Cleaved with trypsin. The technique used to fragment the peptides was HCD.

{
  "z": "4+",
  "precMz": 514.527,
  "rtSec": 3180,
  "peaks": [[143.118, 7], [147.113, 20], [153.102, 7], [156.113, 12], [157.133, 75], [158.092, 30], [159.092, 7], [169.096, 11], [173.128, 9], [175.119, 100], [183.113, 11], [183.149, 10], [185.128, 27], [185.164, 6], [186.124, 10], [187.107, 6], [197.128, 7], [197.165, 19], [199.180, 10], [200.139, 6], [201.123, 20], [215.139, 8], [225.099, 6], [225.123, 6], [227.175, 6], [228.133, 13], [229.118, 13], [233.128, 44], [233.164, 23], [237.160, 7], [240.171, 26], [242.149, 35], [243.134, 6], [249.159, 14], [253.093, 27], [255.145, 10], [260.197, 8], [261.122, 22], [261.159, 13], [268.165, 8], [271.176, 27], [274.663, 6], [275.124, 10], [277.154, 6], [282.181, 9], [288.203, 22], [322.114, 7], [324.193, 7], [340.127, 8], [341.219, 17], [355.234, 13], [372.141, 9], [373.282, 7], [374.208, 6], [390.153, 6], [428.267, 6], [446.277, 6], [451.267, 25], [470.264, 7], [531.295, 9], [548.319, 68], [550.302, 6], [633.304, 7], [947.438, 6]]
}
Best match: [Carbamidomethyl]-KLFLLDHHDSIMPYLR
Conf.: 0.30
Lower-ranked matches: K[Carbamidomethyl]LFLLDHHDSIMPYLR - 0.05; anything else - 0.65
Neutral mass: 2054.079 Da
Fragment matches, taking the likeliest candidate: y1 175.119, y2 288.203, y3 451.267, y4 548.319, y4++ 274.663, b1 186.124, b3 446.277, b8++ 531.295, y1-NH3 158.092, y2-NH3 271.176, b2-NH3 282.181, b3-H2O 428.267, internal-HDS-H2O 322.114, internal-HDS 340.127, internal-PYL 374.208, internal-DHH 390.153